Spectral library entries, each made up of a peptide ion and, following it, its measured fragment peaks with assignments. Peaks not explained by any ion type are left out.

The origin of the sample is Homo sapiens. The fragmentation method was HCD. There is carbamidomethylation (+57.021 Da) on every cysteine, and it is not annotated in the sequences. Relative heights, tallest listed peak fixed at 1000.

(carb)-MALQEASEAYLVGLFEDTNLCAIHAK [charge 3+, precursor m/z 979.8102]
120.081(235) "F immonium"; 133.043(100) "C(cam) immonium"; 136.076(734) "Y immonium";
157.134(268) "internal AL-CO"; 185.128(193) "internal AL"; 209.103(226) "internal HA";
218.149(104) "y2"; 242.150(212) "internal LQ"; 249.123(105) "internal FE-CO";
258.108(187) "internal QE"; 270.180(170) "internal LVG"; 277.117(159) "internal FE";
277.154(157) "internal YL"; 313.186(132) "internal ALQ"; 329.145(147) "internal QEA";
337.198(104) "y3-H2O"; 355.209(814) "y3"; 364.150(123) "internal EAY";
392.145(138) "internal FED"; 442.229(172) "internal ALQE"; 468.292(314) "y4";
539.331(365) "y5"; 699.361(492) "y6"; 812.442(312) "y7";
903.391(196) "b8"; 926.487(178) "y8"; 956.418(101) "b9-H2O";
974.425(593) "b9"; 1027.536(341) "y9"; 1137.484(425) "b10";
1142.563(392) "y10"; 1250.573(183) "b11"; 1271.608(479) "y11";
1418.671(619) "y12"; 1531.771(146) "y13"; 1571.761(110) "y14-NH3";
1588.778(1000) "y14"; 1687.855(460) "y15"; 1800.935(165) "y16"
Confidence in the match: near certain, 99%

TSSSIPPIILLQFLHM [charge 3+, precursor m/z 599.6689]
120.080(347) "F immonium"; 161.092(230) "a2"; 183.149(158) "internal IP-CO";
189.087(245) "b2"; 199.180(222) "internal II-CO"; 211.144(76) "internal IP";
227.174(123) "internal II"; 242.149(195) "internal LQ"; 251.150(74) "internal LH";
269.105(158) "y2-H2O"; 287.116(1000) "y2"; 308.196(592) "internal IPP";
345.140(140) "b4-H2O"; 355.232(67) "internal LLQ"; 389.215(138) "internal LQF";
398.216(70) "internal FLH"; 400.200(176) "y3"; 421.280(472) "internal IPPI";
448.239(60) "a5"; 458.221(237) "b5-H2O"; 476.236(146) "b5";
502.302(142) "internal LLQF"; 534.363(211) "internal PPIIL"; 547.266(313) "y4";
555.277(63) "b6-H2O"; 573.290(114) "b6"; 652.328(75) "b7-H2O";
658.294(278) "y5-NH3"; 661.381(237) "y11++"; 670.332(192) "b7";
675.325(284) "y5"; 752.437(74) "y13-H2O++"; 765.408(162) "b8-H2O";
783.422(423) "b8"; 788.408(604) "y6"; 878.489(146) "b9-H2O";
896.510(58) "b9"; 901.495(310) "y7"; 1014.577(200) "y8"
Confidence in the match: near certain, 99%

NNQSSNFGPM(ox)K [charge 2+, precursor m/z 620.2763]
87.056(439) "a1"; 101.072(444) "Q immonium"; 129.103(548) "y1-H2O";
130.087(187) "y1-NH3"; 147.113(474) "y1"; 201.099(83) "a2";
212.067(827) "b2-NH3"; 229.094(673) "b2"; 243.109(71) "internal NQ";
245.096(170) "internal PM(ox)"; 327.204(202) "y3-CH4SO"; 340.125(543) "b3-NH3";
357.151(299) "b3"; 384.226(325) "y4-CH4SO"; 391.203(451) "y3";
427.155(73) "b4-NH3"; 430.213(61) "y4-H2O"; 448.223(919) "y4";
497.229(72) "y9-H2O++"; 531.289(93) "y5-CH4SO"; 595.291(291) "y5";
611.763(78) "precursor-NH3++"; 709.333(254) "y6"; 732.370(270) "y7-CH4SO";
796.365(447) "y7"; 819.400(651) "y8-CH4SO"; 883.399(1000) "y8";
947.456(108) "y9-CH4SO"; 994.428(64) "y9-NH3"; 1011.453(205) "y9"
Confidence in the match: near certain, 99%